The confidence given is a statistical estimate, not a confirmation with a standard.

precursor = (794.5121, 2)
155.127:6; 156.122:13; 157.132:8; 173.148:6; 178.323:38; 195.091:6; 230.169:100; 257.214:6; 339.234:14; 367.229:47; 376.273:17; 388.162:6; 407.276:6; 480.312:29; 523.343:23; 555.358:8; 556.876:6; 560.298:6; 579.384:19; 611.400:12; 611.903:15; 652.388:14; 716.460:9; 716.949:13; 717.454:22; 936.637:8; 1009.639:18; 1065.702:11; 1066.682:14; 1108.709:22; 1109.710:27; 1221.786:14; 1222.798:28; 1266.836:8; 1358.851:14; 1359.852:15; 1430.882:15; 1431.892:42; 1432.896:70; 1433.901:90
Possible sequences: {"(+229.16)-HIVK(+229.16)EFK(+229.16)": "99%"}
Mods: a TMT 6/10/11-plex tag on the N-terminus, a TMT 6/10/11-plex tag on K4 and a TMT 6/10/11-plex tag on K7; Chemical formula: C67[13C]12H129N14[15N]3O16; Calculated monoisotopic mass: 1587.0117 Da; Matched intensity: 45%; Bond coverage: 6 of 6; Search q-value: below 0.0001; Species: Homo sapiens; Precursor neutral mass: 1587.010 Da; Order taken from the database: none
Annotated peaks:
tag ion 230.169
b1 367.229
b2 480.312
y5+i 1109.710
y2 523.343
y5 1108.709
b3 579.384
y4 1009.639
y1 376.273
y6^2+i 611.903
a1 339.234
y3 652.388
y6 1221.786
y6^2 611.400
b4 936.637

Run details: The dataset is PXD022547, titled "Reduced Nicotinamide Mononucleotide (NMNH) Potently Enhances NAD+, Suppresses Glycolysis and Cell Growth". The sample material stems from Homo sapiens. Recorded for this sample: material: cultured cells. Cleavage enzyme: trypsin. These are HCD spectra acquired on Orbitrap Fusion Lumos.